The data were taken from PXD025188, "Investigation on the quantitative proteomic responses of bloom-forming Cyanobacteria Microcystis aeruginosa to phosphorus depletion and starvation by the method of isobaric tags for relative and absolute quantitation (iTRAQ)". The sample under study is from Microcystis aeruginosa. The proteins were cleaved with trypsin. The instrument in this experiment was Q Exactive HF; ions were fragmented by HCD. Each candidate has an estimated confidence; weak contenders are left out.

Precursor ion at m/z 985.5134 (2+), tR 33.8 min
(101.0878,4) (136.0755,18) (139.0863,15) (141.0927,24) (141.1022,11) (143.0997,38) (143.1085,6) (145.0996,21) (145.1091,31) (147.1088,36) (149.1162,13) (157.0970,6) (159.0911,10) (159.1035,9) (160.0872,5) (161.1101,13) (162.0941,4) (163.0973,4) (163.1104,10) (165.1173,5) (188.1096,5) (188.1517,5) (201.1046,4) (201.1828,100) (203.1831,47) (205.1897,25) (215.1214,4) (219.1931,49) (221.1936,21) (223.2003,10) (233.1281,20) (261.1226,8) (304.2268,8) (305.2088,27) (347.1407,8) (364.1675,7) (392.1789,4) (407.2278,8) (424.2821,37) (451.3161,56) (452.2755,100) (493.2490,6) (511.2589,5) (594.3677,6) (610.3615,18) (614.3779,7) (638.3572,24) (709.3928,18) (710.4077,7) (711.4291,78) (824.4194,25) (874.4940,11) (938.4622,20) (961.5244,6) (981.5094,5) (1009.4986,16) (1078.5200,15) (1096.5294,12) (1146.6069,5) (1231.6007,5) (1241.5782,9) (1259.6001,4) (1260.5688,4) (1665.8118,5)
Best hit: (+304.21)-FWADNASYPYK(+304.21), firm
Molecular formula: C80[13C]14H132N20[15N]2O24
Calculated mass: 1969.0195 Da
Backbone bonds with an ion: 10 of 10
From protein: Nitrate transport protein (MAE_14800, B0JUB4)
Location: 347-357
Organism: Microcystis aeruginosa
Observed mass: 1969.012 Da
Residues whose order the peaks leave open: none
Interpreted peaks: 136.08 is imm Y | 159.09 is imm W | 233.13 is internal YP-28 | 261.12 is internal YP | 305.21 is cleaved tag | 424.28 is a1 | 451.32 is y1 | 452.28 is b1 | 610.36 is a2 | 614.38 is y2 | 638.36 is b2 | 709.39 is b3 | 711.43 is y3 | 824.42 is b4 | 874.49 is y4 | 938.46 is b5 | 961.52 is y5 | 981.51 is a6 | 1009.50 is b6 | 1078.52 is b7-18 | 1096.53 is b7 | 1146.61 is y7 | 1231.60 is a8 | 1241.58 is b8-18 | 1259.60 is b8